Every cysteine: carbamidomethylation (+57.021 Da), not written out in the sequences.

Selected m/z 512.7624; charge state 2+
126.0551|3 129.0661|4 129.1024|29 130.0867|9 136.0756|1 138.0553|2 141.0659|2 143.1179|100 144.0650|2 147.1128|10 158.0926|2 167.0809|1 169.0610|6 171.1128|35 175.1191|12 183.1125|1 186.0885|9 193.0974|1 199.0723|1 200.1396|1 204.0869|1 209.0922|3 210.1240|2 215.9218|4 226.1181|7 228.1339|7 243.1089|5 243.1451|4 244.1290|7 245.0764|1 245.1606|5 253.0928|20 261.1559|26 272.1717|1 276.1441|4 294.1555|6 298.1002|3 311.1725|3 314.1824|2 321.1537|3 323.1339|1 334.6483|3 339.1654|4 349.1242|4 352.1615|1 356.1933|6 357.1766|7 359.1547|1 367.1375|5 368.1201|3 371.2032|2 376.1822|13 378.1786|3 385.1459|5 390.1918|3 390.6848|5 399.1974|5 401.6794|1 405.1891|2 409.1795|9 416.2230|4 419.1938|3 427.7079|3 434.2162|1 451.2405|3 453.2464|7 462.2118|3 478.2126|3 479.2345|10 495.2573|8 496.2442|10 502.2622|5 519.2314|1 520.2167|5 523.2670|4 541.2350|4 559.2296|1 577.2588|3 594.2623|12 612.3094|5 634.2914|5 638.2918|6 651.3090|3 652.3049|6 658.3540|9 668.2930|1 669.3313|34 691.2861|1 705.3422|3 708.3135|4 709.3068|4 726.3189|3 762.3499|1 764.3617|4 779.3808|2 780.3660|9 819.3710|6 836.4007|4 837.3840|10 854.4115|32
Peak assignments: y1 147.1128, y2 261.1559, y3 376.1822, y5 612.3094, y6 669.3313, y7^2 399.1974, y8 854.4115, y8^2 427.7079, b2 171.1128, b3 228.1339, b4 356.1933, b8 764.3617, y1-H2O 129.1024, y1-NH3 130.0867, y2-H2O 243.1451, y2-NH3 244.1290, y3-NH3 359.1547, y6-NH3 652.3049, y7-H2O 779.3808, y7-NH3 780.3660, y7-H2O^2 390.1918, y7-NH3^2 390.6848, y8-H2O 836.4007, y8-NH3 837.3840, y8-NH3^2 419.1938, b3-H2O 210.1240, b4-NH3 339.1654, b6-NH3 495.2573, a2 143.1179, a3 200.1396, internal GQ-CO 158.0926, internal GQ 186.0885, internal GQG 243.1089, internal HD 253.0928, internal GVH 294.1555, internal VHD 352.1615, internal HDN 367.1375, internal GVHD 409.1795
What it could be:
  GLGQGVHDNK: very high
Elemental formula: C42H69N15O15 | Calculated mass: 1023.5098 Da | Precursor error: +0.5 ppm | Intensity explained: 66% | Bond coverage: 7 of 9 | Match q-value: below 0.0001 | Protein match: Alpha-mannosidase 2 (Man2a1, P27046) | Protein positions: 966-975 | Species: Mus musculus | Neutral mass: 1023.510 Da

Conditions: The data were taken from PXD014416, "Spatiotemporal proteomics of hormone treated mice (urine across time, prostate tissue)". Origin (species): Mus musculus. Conditions of this sample: material: prostate; treatment: untreated; time: 8 weeks. Protease for the digest: trypsin. Setup: Q Exactive, HCD.